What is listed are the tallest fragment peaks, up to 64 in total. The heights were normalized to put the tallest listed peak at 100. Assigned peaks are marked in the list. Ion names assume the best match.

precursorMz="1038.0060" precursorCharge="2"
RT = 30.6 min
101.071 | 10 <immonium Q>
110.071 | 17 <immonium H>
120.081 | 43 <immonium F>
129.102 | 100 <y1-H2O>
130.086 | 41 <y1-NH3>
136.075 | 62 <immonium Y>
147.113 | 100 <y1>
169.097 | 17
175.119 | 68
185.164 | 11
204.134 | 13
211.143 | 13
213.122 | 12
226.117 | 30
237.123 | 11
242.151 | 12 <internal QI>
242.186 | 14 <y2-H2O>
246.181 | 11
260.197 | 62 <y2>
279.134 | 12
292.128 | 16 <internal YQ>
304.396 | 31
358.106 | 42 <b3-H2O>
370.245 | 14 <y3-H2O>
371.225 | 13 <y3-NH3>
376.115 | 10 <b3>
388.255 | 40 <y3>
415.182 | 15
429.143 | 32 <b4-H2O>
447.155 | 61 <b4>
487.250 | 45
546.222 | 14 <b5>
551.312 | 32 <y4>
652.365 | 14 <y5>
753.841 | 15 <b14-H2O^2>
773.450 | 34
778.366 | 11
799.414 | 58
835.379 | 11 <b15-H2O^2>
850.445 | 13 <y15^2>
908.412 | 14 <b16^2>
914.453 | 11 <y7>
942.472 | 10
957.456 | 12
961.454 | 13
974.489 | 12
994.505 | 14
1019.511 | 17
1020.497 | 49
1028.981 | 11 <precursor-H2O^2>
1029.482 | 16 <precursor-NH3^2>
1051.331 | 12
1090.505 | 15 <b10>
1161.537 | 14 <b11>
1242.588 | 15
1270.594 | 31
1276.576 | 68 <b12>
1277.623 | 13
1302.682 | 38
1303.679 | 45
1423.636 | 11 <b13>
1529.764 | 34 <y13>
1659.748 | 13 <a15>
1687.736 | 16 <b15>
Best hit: EMDAVPRPGHADFTYQIK
How sure: 99%
Calculated mass: 2073.9942 Da; Precursor error: +1.6 ppm; Share of listed intensity explained: 60%; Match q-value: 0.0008; Source protein: Chorismate synthase (PCOR1329_LOCUS30406, A0ABN9SKW4); Protein positions: 95-112; Neutral mass: 2073.997 Da

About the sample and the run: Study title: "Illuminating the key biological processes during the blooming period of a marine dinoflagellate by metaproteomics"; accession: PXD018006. Species of origin: Prorocentrum donghaiense. Conditions of this sample: material: cells (field phytoplankton); setting: coastal sea, dinoflagellate bloom area; extract: tryptic peptides, high-pH reversed-phase fraction. The peptides result from digestion with trypsin. Spectra from Q Exactive HF, fragmentation method HCD.